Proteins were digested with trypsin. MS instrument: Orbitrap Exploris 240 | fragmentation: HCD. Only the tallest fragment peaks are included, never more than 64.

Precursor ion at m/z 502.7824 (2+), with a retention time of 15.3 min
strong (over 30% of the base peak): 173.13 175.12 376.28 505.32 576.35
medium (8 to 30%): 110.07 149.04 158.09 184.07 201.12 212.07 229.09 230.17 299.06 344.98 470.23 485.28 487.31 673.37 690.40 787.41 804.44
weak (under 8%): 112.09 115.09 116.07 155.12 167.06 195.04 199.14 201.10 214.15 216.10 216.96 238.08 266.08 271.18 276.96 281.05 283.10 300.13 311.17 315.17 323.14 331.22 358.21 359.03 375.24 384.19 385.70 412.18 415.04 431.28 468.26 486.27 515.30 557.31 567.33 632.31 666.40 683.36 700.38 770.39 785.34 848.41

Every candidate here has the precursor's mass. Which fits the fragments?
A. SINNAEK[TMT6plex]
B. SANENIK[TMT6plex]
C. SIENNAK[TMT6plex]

Best fit: A

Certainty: firm
Annotation: a2 at 173.13 | internal NN-CO at 201.10 | b2 at 201.12 | internal NN at 229.09 | cleaved tag at 230.17 | internal NNA at 300.13 | b3 at 315.17 | y1 at 376.28 | b4-NH3 at 412.18 | y2-H2O at 487.31 | y2 at 505.32 | y3 at 576.35 | y4-NH3 at 673.37 | y4 at 690.40 | y5-NH3 at 787.41 | y5 at 804.44